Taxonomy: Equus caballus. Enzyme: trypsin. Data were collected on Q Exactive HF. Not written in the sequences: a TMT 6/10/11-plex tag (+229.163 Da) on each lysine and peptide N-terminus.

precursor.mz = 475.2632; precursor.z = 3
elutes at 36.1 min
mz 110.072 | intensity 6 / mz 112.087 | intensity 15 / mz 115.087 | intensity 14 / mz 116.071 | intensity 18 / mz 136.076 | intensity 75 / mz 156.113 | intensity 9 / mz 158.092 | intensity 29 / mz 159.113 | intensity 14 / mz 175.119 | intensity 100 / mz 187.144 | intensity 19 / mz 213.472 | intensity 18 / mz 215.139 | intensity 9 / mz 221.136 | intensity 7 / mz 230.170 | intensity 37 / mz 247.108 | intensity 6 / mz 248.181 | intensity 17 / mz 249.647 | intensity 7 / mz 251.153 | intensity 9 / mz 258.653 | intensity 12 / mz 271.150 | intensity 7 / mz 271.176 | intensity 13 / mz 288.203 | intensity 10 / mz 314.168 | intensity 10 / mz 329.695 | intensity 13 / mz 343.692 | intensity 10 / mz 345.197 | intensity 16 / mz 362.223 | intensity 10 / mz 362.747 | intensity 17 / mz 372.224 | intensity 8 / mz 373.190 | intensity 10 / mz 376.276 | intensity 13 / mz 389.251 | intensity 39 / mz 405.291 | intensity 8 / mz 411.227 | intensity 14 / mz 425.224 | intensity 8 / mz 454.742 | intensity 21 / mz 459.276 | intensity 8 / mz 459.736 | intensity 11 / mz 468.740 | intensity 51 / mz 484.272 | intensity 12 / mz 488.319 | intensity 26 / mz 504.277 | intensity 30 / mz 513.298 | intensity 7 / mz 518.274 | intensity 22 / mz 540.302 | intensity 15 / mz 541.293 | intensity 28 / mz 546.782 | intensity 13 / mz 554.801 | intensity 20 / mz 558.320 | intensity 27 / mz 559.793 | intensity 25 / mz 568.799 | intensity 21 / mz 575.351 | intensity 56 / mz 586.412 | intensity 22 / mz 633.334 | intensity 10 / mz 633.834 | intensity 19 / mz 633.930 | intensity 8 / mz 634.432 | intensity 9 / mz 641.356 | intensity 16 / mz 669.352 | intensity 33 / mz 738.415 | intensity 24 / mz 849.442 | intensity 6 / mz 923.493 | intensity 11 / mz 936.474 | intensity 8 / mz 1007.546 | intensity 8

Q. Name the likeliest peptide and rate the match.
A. DRGQYSVTLR (prob. 99%)

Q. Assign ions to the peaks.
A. y1 (175.119) | imm Y (136.076) | y5 (575.351) | b6++ (468.740) | y3 (389.251) | tag ion (230.170) | b4-NH3 (669.352) | y1-NH3 (158.092) | b3-NH3 (541.293) | b3 (558.320) | y4 (488.319) | b8-H2O++ (559.793) | y6 (738.415) | b7++ (518.274) | b8++ (568.799) | internal TL-CO (187.144) | b1 (345.197) | y9++ (540.302) | imm R-NH3 (112.087) | y2-NH3 (271.176) | b2-NH3 (484.272) | y8 (923.493) | b6-H2O++ (459.736) | b4++ (343.692) | y2 (288.203) | b2++ (251.153) | internal TL (215.139) | b6 (936.474) | b5++ (425.224) | y3-NH3 (372.224) | b3-NH3++ (271.150) | b5 (849.442)